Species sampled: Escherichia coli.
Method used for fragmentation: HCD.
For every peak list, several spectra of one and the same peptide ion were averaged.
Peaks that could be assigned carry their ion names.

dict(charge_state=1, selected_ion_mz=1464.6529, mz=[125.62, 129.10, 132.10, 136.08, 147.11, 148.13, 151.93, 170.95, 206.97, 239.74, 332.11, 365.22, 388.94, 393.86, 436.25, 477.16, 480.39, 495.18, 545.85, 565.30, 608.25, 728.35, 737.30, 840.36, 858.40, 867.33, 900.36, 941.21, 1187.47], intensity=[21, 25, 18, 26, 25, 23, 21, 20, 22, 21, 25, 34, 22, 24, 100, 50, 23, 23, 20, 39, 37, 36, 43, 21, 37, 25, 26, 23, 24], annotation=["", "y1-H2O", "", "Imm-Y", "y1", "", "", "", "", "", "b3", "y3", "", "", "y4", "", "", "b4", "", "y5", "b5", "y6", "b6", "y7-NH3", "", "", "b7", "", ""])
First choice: N(deam)DTYLEYEAFAK
Certainty: very strong
Lower-ranked matches: n/a
Molecular formula: C67H93N13O24
Calculated mass: 1463.6456 Da
Explained intensity: 54%
Species: Escherichia coli
Residues the ladder does not order: N1-T3, F10-A11